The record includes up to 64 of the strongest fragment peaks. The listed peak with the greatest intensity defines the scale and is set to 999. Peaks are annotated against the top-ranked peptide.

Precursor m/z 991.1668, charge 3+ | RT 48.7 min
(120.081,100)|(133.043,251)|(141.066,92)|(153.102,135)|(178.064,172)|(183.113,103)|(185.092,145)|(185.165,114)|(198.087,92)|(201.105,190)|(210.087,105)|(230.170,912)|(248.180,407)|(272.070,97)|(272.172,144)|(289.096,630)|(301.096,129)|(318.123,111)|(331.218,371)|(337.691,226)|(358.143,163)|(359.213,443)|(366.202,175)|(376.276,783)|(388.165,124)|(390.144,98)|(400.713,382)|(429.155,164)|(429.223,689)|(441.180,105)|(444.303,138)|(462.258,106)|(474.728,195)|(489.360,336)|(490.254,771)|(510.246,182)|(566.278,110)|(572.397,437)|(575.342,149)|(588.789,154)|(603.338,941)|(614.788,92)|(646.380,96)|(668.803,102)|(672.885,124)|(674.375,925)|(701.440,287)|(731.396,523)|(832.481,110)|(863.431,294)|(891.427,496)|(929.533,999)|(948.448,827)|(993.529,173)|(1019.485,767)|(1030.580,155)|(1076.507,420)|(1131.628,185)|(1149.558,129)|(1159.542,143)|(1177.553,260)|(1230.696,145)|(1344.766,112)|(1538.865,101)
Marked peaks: 376.276 = y1 +K[TMT6plex] | 489.360 = y2 +L | 993.529 = y6 | 1149.558 = y19²⁺ | 359.213 = b1 +[TMT6plex]-E | 490.254 = b2 +M | 603.338 = b3 +L | 674.375 = b4 +A | 731.396 = b5 +G | 891.427 = b6 +C[Carbamidomethyl] | 948.448 = b7 +G | 1019.485 = b8 +A | 1076.507 = b9 +G | 1177.553 = b10 +T | 572.397 = y3-CH4SO | 701.440 = y4-CH4SO | 832.481 = y5-CH4SO | 929.533 = y6-CH4SO | 1030.580 = y7-CH4SO | 1131.628 = y8-CH4SO | 1230.696 = y9-CH4SO | 1159.542 = b10-H2O | 331.218 = a1 | 462.258 = a2 | 575.342 = a3 | 646.380 = a4 | 863.431 = a6 | 289.096 = internal C[Carbamidomethyl]Q | 358.143 = internal PME | 388.165 = internal C[Carbamidomethyl]QV | 390.144 = internal TC[Carbamidomethyl]Q | 133.043 = immonium C(cam) | 230.170 = whole tag
Best match: [TMT6plex]-EMLAGC[Carbamidomethyl]GAGTC[Carbamidomethyl]QVIVTTPMEM[Oxidation]LK[TMT6plex] (tentative, 50%); or [TMT6plex]-EMLAGC[Carbamidomethyl]GAGTC[Carbamidomethyl]QVIVTTPM[Oxidation]EMLK[TMT6plex] (tentative, 45%)
Positional isomers that this scan does not fully resolve.
Protein: Mitochondrial glutamate carrier 1 (Slc25a22, A0A0G2K5L2); Position in protein: 106-128; Neutral mass: 2970.479 Da

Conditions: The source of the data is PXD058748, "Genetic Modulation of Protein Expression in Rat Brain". organism=Rattus norvegicus. Conditions of this sample: material: whole brain. Digestion was done with trypsin. Setup: Orbitrap Fusion, HCD.